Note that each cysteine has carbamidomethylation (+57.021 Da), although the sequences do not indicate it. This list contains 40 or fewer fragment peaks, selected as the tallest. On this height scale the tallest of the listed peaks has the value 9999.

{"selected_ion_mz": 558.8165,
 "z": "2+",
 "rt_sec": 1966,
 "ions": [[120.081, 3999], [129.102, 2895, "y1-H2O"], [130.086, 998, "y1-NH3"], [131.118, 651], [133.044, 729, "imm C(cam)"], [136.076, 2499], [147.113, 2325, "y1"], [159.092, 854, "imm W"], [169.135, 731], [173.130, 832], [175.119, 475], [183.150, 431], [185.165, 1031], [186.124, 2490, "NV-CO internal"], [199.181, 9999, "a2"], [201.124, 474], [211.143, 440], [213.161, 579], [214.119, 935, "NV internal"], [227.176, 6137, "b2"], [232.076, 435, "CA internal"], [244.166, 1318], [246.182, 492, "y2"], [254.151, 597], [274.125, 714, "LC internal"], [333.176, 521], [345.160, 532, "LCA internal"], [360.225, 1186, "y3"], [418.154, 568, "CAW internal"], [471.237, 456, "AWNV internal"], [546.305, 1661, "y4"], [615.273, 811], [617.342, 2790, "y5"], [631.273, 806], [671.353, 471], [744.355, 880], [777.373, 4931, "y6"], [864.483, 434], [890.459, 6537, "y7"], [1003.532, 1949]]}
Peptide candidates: {"ILLCAWNVK": "very high, 99%"}
Molecular formula: C52H85N13O12S; Calculated mass: 1115.6161 Da; Explained intensity: 71%; Backbone bonds with an ion: 7 of 8; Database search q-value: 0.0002

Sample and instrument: The sample: organism: Plasmodium falciparum; strain: NF54; extract: streptavidin pull-down of biotinylated proteins; method: nanoLC-MS/MS Orbitrap Exploris 480 DDA positive mode. Digestion of the proteins employed trypsin. Fragmented using HCD.